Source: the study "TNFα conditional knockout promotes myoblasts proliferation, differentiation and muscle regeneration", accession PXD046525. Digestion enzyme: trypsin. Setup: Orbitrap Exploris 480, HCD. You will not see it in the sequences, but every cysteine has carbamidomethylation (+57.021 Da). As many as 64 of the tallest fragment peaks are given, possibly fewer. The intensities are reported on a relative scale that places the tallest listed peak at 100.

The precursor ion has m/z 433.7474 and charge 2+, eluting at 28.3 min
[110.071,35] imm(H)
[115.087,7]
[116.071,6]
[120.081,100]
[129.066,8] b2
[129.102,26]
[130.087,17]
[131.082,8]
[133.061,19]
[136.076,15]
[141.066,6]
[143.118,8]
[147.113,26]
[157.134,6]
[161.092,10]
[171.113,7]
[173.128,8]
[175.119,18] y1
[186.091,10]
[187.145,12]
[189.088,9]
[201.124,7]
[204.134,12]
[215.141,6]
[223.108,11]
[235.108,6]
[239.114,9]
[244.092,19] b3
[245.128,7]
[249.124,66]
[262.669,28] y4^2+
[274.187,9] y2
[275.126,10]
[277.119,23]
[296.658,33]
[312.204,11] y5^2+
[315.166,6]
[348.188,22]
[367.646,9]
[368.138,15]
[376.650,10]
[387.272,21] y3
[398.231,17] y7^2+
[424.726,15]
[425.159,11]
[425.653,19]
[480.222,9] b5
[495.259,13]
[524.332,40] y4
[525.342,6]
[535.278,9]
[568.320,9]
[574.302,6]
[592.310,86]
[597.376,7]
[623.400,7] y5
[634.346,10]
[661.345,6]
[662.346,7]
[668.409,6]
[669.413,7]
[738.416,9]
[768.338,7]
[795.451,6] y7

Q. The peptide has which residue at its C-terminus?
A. The residue is arginine (R).

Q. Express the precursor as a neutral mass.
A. 865.480 Da [(m/z − 1.00728) × 2].

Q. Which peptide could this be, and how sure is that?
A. AGDVHIVR (very high, 99%)

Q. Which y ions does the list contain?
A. y1, y2, y3, y4, y5 and y7.

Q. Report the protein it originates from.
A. Vacuolar protein sorting-associated protein 29 (Vps29, Q9QZ88), residues 53 to 60.

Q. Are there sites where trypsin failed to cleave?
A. No, none.

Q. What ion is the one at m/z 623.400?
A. The identity of the m/z 623.400 peak is y5: the last 5 residues (VHIVR), charge 1+.